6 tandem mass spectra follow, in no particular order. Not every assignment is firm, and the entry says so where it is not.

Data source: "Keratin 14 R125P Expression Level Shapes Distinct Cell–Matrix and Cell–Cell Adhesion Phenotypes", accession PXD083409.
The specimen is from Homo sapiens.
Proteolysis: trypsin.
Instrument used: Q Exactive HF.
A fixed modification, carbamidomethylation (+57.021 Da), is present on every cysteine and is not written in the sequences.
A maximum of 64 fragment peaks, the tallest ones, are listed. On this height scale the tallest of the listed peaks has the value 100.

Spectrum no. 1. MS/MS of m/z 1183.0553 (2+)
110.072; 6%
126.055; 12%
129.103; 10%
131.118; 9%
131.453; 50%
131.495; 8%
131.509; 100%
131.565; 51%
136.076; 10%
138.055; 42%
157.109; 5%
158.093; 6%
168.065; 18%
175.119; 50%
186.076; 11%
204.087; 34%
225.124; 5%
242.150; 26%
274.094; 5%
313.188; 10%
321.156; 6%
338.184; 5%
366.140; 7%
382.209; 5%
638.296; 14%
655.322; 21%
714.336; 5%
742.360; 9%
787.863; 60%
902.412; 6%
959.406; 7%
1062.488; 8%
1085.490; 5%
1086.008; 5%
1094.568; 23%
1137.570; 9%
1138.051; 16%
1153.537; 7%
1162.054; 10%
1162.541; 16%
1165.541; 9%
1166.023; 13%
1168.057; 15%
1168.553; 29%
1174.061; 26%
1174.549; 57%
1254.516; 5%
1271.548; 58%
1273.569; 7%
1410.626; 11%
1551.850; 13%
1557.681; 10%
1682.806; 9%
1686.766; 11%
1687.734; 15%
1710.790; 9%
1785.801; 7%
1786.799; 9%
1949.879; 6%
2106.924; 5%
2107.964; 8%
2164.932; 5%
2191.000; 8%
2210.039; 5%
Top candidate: LQASYVEFRPSQGCSPGYYR
How sure: 0.99
Calculated monoisotopic mass: 2364.0957 Da
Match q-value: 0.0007
Species: Homo sapiens
Residues whose order the peaks leave open: L1-Q2, S4-E7, P10-Q12, G13-C14, P16-Y18
Peak assignments: 136.076: imm Y | 157.109: y1-H2O | 158.093: y1-NH3 | 175.119: y1 | 225.124: b2-NH3 | 242.150: b2 | 313.188: b3 | 321.156: y2-NH3 | 338.184: y2 | 382.209: b4-H2O | 638.296: y5-NH3 | 655.322: y5 | 714.336: y12++ | 742.360: y6 | 787.863: y13++ | 959.406: y8 | 1062.488: y18++ | 1094.568: b9 | 1174.061: prec-H2O++ | 1174.549: prec-NH3++ | 1254.516: y11-NH3 | 1271.548: y11 | 1410.626: y12-NH3 | 1682.806: a15 | 1710.790: b15 | 1785.801: y15-NH3 | 1786.799: y15-NH3 iso1 | 2106.924: y18-NH3 | 2191.000: b19

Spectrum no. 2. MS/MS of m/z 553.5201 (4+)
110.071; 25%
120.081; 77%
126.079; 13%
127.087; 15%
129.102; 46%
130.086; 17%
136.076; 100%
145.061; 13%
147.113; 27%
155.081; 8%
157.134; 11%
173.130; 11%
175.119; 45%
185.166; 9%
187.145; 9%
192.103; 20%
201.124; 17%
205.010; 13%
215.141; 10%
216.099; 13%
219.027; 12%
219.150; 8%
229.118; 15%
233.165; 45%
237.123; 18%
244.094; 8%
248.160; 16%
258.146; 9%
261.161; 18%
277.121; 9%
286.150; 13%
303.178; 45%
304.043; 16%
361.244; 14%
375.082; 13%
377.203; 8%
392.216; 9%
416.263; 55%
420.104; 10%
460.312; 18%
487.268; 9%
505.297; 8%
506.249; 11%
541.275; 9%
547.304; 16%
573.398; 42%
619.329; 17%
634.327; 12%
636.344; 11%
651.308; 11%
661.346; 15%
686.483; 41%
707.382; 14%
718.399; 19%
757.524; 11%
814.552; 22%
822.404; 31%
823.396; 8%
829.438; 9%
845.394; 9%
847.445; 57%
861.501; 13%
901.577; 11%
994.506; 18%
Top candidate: YTGPMKPIHM(ox)EFTNMLQR with an M+1 precursor
How sure: 0.50
Next best: YTGPM(ox)KPIHMEFTNMLQR with an M+1 precursor - 0.30; anything else - 0.20
These differ only in where the modification sits.
Peak assignments for the leading candidate: 110.071: imm H | 120.081: imm F | 136.076: imm Y | 175.119: y1 | 237.123: a2 | 286.150: y2-NH3 | 303.178: y2 | 416.263: y3 | 547.304: y4 | 651.308: b11++ | 661.346: y5 | 822.404: y13-NH3++

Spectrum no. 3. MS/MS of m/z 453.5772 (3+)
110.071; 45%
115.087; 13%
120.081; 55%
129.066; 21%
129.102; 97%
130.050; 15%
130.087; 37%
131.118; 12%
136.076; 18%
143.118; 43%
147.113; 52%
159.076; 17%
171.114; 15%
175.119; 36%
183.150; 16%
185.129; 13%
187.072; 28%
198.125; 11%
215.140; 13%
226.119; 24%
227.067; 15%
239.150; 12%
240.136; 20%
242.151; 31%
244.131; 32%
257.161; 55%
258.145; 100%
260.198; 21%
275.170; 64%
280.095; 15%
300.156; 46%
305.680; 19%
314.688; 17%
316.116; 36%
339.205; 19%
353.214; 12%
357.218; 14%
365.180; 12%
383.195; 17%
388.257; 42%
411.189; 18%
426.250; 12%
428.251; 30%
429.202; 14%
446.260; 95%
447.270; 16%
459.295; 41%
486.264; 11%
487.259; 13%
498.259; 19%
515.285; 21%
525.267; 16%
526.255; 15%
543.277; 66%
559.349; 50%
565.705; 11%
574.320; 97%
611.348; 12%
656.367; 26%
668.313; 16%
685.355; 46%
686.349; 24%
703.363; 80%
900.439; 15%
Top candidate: N(deam)KLEGLEDALQK
How sure: 0.99
Calculated monoisotopic mass: 1357.7089 Da
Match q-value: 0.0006
Residues whose order the peaks leave open: N1-K2
Peak assignments: 129.102: y1-H2O | 130.087: y1-NH3 | 143.118: internal GL-CO | 147.113: y1 | 159.076: internal EG-CO | 171.114: internal GL | 185.129: internal AL | 187.072: internal EG | 226.119: b2-H2O | 242.151: internal LQ | 244.131: b2 | 257.161: y2-H2O | 258.145: y2-NH3 | 275.170: y2 | 300.156: internal LEG | 316.116: internal EDA | 339.205: b3-H2O | 357.218: b3 | 388.257: y3 | 428.251: internal KLEG | 429.202: internal EGLE | 459.295: y4 | 486.264: b4 | 515.285: a5 | 525.267: b5-H2O | 526.255: b5-NH3 | 543.277: b5 | 574.320: y5 | 656.367: b6 | 685.355: y6-H2O | 686.349: y6-NH3 | 703.363: y6 | 900.439: b8

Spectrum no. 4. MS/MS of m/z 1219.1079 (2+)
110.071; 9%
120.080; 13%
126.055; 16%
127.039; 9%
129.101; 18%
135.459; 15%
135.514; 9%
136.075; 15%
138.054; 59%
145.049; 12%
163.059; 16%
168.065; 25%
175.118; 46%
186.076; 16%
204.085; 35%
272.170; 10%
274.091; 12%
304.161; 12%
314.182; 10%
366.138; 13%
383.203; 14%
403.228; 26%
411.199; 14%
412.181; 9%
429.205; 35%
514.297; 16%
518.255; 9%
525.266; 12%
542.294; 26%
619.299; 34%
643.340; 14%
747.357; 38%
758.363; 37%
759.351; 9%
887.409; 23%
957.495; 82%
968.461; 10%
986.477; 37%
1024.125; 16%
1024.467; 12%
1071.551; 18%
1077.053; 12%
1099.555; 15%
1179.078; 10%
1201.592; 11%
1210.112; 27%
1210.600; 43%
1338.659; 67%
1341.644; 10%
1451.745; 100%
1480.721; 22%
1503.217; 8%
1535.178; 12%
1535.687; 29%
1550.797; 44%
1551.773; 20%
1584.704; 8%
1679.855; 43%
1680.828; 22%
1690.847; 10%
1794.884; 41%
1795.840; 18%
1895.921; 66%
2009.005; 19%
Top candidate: KANDITDEVLD(-h2o)GLNPIQTDVER
How sure: 0.85
Next best: anything else - 0.15
Calculated monoisotopic mass: 2436.2132 Da
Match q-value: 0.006
Species: Homo sapiens
Residues whose order the peaks leave open: K1-N3, D11-L13, P15-I16
Peak assignments: 175.118: y1 | 304.161: y2 | 314.182: b3 | 403.228: y3 | 411.199: b4-H2O | 412.181: b4-NH3 | 429.205: b4 | 514.297: a5 | 518.255: y4 | 525.266: b5-NH3 | 542.294: b5 | 619.299: y5 | 643.340: b6 | 747.357: y6 | 758.363: b7 | 887.409: b8 | 957.495: y8 | 968.461: b9-H2O | 986.477: b9 | 1071.551: y9 | 1099.555: b10 | 1210.112: prec-H2O++ | 1210.600: prec-NH3++ | 1338.659: y12 | 1451.745: y13 | 1480.721: b14 | 1550.797: y14 | 1679.855: y15 | 1690.847: b16 | 1794.884: y16 | 1895.921: y17 | 2009.005: y18

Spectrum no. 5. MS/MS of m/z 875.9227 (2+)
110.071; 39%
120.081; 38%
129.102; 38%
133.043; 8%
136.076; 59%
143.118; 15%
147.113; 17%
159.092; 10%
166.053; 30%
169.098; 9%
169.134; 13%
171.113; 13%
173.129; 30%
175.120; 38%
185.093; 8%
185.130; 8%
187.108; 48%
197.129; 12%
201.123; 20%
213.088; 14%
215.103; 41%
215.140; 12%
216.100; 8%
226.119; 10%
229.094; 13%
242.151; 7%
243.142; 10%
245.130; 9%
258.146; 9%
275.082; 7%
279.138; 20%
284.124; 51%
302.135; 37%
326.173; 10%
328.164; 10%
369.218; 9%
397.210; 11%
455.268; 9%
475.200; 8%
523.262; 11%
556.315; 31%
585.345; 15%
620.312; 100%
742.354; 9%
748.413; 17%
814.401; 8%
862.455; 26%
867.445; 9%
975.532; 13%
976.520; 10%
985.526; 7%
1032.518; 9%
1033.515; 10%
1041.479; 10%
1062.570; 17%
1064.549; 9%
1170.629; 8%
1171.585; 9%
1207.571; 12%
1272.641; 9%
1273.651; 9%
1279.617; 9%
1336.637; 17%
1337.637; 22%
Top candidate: DVSLGGCSLNKPPFLM(ox)
How sure: 0.90
Calculated monoisotopic mass: 1749.8430 Da
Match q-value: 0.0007
Species: Homo sapiens
Residues whose order the peaks leave open: D1-V2, G6-C7, P13-F14
Peak assignments: 120.081: imm F | 133.043: imm C(cam) | 143.118: internal LG-CO | 166.053: y1 | 171.113: internal LG | 173.129: internal SL-CO | 187.108: a2 | 201.123: internal SL | 215.103: b2 | 215.140: y2-CH4SO | 245.130: internal PF | 258.146: internal SLG | 275.082: internal GGC | 279.138: y2 | 284.124: b3-H2O | 302.135: b3 | 397.210: b4-H2O | 455.268: internal PPFL | 475.200: internal CSLN | 523.262: y4 | 556.315: y5-CH4SO | 620.312: y5 | 748.413: y6 | 862.455: y7 | 975.532: y8 | 1062.570: y9 | 1272.641: y12-CH4SO | 1273.651: y12-CH4SO iso1 | 1279.617: y11 | 1336.637: y12 | 1337.637: y12 iso1

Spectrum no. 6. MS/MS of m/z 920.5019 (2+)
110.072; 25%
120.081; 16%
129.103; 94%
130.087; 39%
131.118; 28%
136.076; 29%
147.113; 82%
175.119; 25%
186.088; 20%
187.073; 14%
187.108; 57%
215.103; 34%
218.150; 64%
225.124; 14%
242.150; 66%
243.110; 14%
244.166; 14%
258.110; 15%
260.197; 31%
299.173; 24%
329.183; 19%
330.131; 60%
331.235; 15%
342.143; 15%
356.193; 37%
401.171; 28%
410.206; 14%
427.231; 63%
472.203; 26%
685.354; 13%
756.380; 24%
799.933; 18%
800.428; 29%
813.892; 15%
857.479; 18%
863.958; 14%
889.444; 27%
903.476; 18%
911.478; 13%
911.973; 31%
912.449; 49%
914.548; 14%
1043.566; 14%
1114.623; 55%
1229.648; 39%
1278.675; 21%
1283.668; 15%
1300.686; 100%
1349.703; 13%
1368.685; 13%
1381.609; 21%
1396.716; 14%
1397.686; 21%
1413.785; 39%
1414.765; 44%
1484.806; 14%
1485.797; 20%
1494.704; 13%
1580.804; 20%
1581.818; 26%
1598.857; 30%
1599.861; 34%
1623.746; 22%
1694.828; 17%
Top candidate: LQNAIADAEQRGELALK
How sure: 0.99
Calculated monoisotopic mass: 1838.9850 Da
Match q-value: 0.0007
Species: Homo sapiens
Residues whose order the peaks leave open: A8-E9, Q10-L14
Peak assignments: 129.103: y1-H2O | 130.087: y1-NH3 | 147.113: y1 | 186.088: internal NA | 187.073: internal AD | 225.124: b2-NH3 | 242.150: b2 | 243.110: internal QN | 258.110: internal EQ | 260.197: y2 | 299.173: internal NAI | 331.235: y3 | 356.193: b3 | 410.206: b4-NH3 | 427.231: b4 | 799.933: y15++ | 800.428: y15++ iso1 | 863.958: y16++ | 914.548: y8 | 1114.623: y10 | 1229.648: y11 | 1283.668: y12-NH3 | 1300.686: y12 | 1413.785: y13 | 1484.806: y14 | 1485.797: y14 iso1 | 1580.804: b15 | 1581.818: y15-NH3 | 1598.857: y15 | 1599.861: y15 iso1